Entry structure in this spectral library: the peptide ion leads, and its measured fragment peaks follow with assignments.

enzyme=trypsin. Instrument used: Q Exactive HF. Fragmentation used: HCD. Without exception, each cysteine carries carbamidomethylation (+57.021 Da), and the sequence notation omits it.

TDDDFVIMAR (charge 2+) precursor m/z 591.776
101.072   7
102.055   9
110.072   7
120.081   44 (imm F)
129.066   22
129.102   32
130.065   11
130.086   5
133.086   88
136.076   41
141.066   6
145.061   5
145.097   5
147.113   8
158.092   6 (y1-NH3)
159.091   10
171.076   31
173.129   9
175.119   36 (y1)
177.112   19
186.087   17
187.145   6
189.088   37 (a2)
199.072   8 (b2-H2O)
201.123   9
203.067   5
210.025   7
217.081   55 (b2)
219.148   5
221.084   6
229.130   5 (y2-NH3)
230.077   7
231.062   8
239.095   10
246.124   20
246.155   8 (y2)
247.107   28
263.103   6
264.133   22
268.978   6
274.118   16
275.101   9
284.087   9
285.010   42
292.130   20
299.063   19
301.114   6
314.100   8 (b3-H2O)
345.158   6
355.069   100
377.196   23 (y3)
378.127   8 (int. DDF)
429.123   6 (b4-H2O)
447.137   18 (b4)
459.197   19
490.280   86 (y4)
573.246   6
574.222   60
589.349   63 (y5)
736.417   41 (y6)
851.443   23 (y7)
871.454   6
966.473   52 (y8)
1081.502   10 (y9)
Conf.: almost certain, 99%

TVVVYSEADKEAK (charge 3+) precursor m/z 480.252
101.071   11
102.055   14 (imm E)
110.072   6
112.039   7
128.107   6
129.066   6
129.102   31 (y1-H2O)
130.050   7
130.086   8 (y1-NH3)
134.993   6
136.076   54 (imm Y)
143.118   3
147.112   13 (y1)
155.081   3
157.061   3
159.076   3 (int. AD-CO)
169.060   8
171.149   35 (int. VV-CO)
173.128   100 (a2)
175.119   14
183.076   3
183.113   6 (b2-H2O)
185.165   16
186.087   17
187.071   3 (int. AD)
197.128   6
199.144   15 (int. VV)
199.180   3
201.123   28 (b2)
203.066   6
213.159   3
218.149   8 (y2)
223.108   4 (int. YS-CO)
235.144   9
240.134   6
251.103   11 (int. YS)
268.129   3
284.142   3
285.155   3
371.184   3
387.180   3
389.194   14
407.207   6
417.189   3
431.211   3
475.285   3 (y4)
488.278   6
520.748   10 (y9^2+)
528.271   3
561.274   5 (y10-H2O^2+)
570.282   7 (y10^2+)
572.323   3
602.235   3
661.346   7 (y6)
662.324   9
662.829   11
746.401   3
747.371   3
758.406   3
773.413   8
790.393   7 (y7)
831.287   14
877.421   20 (y8)
1040.487   20 (y9)
Conf.: almost certain, 99%

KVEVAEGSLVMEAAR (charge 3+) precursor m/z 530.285
101.072   6
102.056   8 (imm E)
104.053   16 (imm M)
110.072   8
119.082   39
120.081   31
129.102   32
130.065   9
130.086   4
136.075   27
141.102   23
143.118   7
147.113   8
155.118   4
158.092   6 (y1-NH3)
159.092   16
173.092   5
175.119   37 (y1)
183.150   5
185.165   6
187.144   19
195.076   20
201.123   6 (int. SL)
203.121   5
207.112   5
212.103   5
215.138   4
228.133   5
230.114   68
246.155   5 (y2)
260.197   6
272.177   7
294.183   18
296.158   5
300.168   17 (y3-NH3)
317.193   34 (y3)
408.222   8
428.227   5 (y4-H2O)
434.250   5
446.237   50 (y4)
492.268   7
519.275   7
532.278   17
577.275   100 (y5)
579.275   5
605.362   26
660.361   17
676.344   52 (y6)
713.382   5 (b7)
719.405   24
760.415   19
773.446   7
782.401   19 (b8-H2O)
800.411   28 (b8)
832.493   42
895.480   8 (b9-H2O)
896.511   5
913.497   26 (b9)
Conf.: almost certain, 99%

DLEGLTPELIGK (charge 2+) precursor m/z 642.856
102.055   4 (imm E)
104.053   2
110.071   4
120.081   15
129.102   7 (y1-H2O)
130.086   4 (y1-NH3)
133.032   5
136.076   11
141.102   4
143.117   2
147.113   5 (y1)
150.058   8
159.092   4
183.113   5
186.123   5 (y2-H2O)
187.071   6 (int. EG)
187.144   4 (int. LT-CO)
199.181   5
201.123   100 (a2)
204.134   17 (y2)
215.138   6 (int. LT)
227.102   6 (int. PE)
229.118   31 (b2)
243.134   2 (int. LE)
245.076   2
247.108   7
254.149   4 (int. GLT-H2O)
265.117   11
272.159   3 (int. GLT)
282.145   2 (int. LEG-H2O)
293.112   2
300.157   2 (int. LEG)
317.220   7 (y3)
328.150   5 (int. TPE)
333.190   5
340.185   11 (int. PEL)
358.159   7 (b3)
383.191   2
402.245   2
415.182   10 (b4)
425.274   2
430.300   8 (y4)
441.233   6 (int. LTPE)
453.269   6 (int. PELI)
500.275   3
510.793   2
554.316   4
593.328   2
597.283   2
629.316   2 (b6)
656.396   30 (y6)
691.347   2
757.443   21 (y7)
804.434   2
823.442   2
859.441   2
870.529   2 (y8)
918.458   2
919.449   4
927.549   17 (y9)
990.489   4
1056.593   8 (y10)
1110.524   2
1193.550   4
Conf.: almost certain, 99%